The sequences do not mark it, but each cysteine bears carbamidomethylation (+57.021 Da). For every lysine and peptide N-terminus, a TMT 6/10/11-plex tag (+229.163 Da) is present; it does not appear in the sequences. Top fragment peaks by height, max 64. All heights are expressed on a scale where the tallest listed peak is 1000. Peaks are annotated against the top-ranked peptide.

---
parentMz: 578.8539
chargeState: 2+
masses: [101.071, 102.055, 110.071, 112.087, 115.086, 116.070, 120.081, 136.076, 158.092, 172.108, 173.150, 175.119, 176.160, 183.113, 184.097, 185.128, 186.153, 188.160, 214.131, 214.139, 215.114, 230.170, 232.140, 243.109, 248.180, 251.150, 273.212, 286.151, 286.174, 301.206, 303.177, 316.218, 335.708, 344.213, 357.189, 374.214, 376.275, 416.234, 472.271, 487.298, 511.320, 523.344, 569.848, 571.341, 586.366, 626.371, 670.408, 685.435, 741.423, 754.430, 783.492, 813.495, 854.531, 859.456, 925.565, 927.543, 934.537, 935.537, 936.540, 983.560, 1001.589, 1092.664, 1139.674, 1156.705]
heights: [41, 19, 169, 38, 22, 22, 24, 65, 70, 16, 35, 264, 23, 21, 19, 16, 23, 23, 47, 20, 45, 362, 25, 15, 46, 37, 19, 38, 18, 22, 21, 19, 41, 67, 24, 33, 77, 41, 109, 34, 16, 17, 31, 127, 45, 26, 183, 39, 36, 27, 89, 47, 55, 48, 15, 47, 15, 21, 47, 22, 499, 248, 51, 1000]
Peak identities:
y1: 175.119
y2: 232.140
y3: 303.177
y4: 374.214
y5: 487.298
y6: 586.366
y7: 685.435
y8: 813.495
b1: 344.213
b2: 472.271
b3: 571.341
b4: 670.408
b5: 783.492
b6: 854.531
b7: 925.565
y1-NH3: 158.092
y2-H2O: 214.131
y2-NH3: 215.114
y3-NH3: 286.151
y4-NH3: 357.189
a1: 316.218
precursor-H2O++: 569.848
precursor: 1156.705
imm. Q: 101.071
imm. R-NH3: 112.087
cleaved tag: 230.170
Top candidate: NQVVIAAGR
Certainty: confident
PTMs: only the fixed ones
Formula: C47[13C]4H90N15[15N]O14
Theoretical neutral mass: 1155.6927 Da
Precursor mass error: +0.5 ppm
Intensity explained: 59%
From protein: Phosphatidylinositol-glycan-specific phospholipase D (GPLD1, P80108)
Protein positions: 813-821
Neutral mass: 1155.693 Da

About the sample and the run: The biological material was derived from Homo sapiens. Sample conditions: material: esophageal biopsy; multiplexed: Barrett's esophagus, paired adjacent normal and non-Barrett's control biopsies. Protein cleavage by trypsin. Mass spectrometer: Q Exactive HF-X. The peak lists were processed by MaxQuant, which moves fragments of known charge to their 1+ m/z.